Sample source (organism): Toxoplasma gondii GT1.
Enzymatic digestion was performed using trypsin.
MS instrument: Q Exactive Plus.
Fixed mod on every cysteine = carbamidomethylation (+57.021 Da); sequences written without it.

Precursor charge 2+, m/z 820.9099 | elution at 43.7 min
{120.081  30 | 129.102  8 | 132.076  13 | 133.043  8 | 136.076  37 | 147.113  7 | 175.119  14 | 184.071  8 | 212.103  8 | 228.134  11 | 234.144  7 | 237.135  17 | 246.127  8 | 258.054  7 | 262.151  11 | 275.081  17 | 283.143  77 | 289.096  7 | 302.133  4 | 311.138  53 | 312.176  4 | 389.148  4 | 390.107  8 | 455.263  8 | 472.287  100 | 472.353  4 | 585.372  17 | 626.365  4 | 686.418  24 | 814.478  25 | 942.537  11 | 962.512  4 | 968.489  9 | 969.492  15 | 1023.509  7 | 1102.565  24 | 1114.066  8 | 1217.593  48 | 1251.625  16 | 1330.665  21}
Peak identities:
  175.12 y1
  262.15 y2
  472.29 y4
  585.37 y5
  686.42 y6
  814.48 y7
  942.54 y8
  1102.57 y9
  1217.59 y10
  1330.67 y11
  311.14 b2
  455.26 y4-17
  283.14 a2
  289.10 int CQ
  389.15 int IDC
  120.08 imm F
  133.04 imm C(cam)
  136.08 imm Y
Best candidate: FYIDCQQTLPLSR 99%
Mods: only the fixed ones
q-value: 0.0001
Protein's organism: Toxoplasma gondii
Stretches of unproven order: F1-Y2, P10-L11